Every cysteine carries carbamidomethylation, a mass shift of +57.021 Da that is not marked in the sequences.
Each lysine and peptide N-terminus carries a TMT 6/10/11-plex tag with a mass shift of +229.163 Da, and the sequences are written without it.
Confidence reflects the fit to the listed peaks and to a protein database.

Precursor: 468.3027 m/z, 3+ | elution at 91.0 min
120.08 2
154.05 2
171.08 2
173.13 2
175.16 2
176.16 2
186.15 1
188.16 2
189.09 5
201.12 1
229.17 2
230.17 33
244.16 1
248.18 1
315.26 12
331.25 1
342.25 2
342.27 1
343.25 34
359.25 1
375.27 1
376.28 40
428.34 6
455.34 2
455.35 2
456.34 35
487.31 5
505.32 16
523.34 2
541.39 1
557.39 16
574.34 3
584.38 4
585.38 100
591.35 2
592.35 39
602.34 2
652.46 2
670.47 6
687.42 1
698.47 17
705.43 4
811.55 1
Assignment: LIEILSEK
Match probability: 99%
Modifications: only the fixed ones
Precursor mass error: +1.0 ppm
Share of listed intensity explained: 90%
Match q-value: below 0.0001
From protein: Ribosome-binding protein 1 (Rrbp1, Q99PL5)
Taxon: Mus musculus
Precursor neutral mass: 1401.886 Da
Stretches of unproven order: none
Peaks accounted for: 173.13 -> int(LS-CO); 201.12 -> int(LS); 230.17 -> intact tag; 244.16 -> y2-H2O 2+; 315.26 -> a1; 343.25 -> b1; 359.25 -> y1-NH3; 376.28 -> y1; 428.34 -> a2; 456.34 -> b2; 487.31 -> y2-H2O; 505.32 -> y2; 557.39 -> a3; 574.34 -> y3-H2O; 585.38 -> b3; 592.35 -> y3; 670.47 -> a4; 687.42 -> y4-H2O; 698.47 -> b4; 705.43 -> y4; 811.55 -> b5

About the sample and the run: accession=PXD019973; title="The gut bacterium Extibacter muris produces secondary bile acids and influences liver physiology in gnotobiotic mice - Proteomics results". The sample was sourced from Mus musculus. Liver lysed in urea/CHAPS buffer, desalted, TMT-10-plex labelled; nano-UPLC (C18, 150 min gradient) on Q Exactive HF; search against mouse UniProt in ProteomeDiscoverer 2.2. Experimental condition: material: liver. Digestion was done with trypsin. Acquisition was done on Q Exactive HF.